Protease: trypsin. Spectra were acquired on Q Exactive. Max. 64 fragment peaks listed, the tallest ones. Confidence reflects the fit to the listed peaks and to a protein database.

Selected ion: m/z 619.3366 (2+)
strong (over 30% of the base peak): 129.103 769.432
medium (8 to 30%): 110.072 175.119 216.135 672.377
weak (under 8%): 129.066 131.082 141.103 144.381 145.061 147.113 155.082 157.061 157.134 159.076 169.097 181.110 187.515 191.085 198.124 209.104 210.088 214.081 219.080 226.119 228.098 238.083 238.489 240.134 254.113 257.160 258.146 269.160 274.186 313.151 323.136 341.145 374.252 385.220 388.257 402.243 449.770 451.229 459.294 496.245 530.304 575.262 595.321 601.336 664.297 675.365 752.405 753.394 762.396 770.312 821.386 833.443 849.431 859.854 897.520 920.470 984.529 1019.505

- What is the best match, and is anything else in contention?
  (-17.03)-QAASKPAAQQVR
Probability: 0.99

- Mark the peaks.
  internal AS-CO: 131.082
internal PA-CO: 141.103
a2: 155.082
internal AS: 159.076
internal PA: 169.097
y1: 175.119
internal SK-H2O: 198.124
internal SK: 216.135
a3: 226.119
internal PAA: 240.134
b3: 254.113
y2-NH3: 257.160
y2: 274.186
a4: 313.151
b4-H2O: 323.136
b4: 341.145
y7^2: 385.220
y3: 402.243
b5-H2O: 451.229
y4: 530.304
internal PAAQQV: 595.321
y5: 601.336
y6: 672.377
y7-NH3: 752.405
y7: 769.432
y8: 897.520

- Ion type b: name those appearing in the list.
  b3 and b4.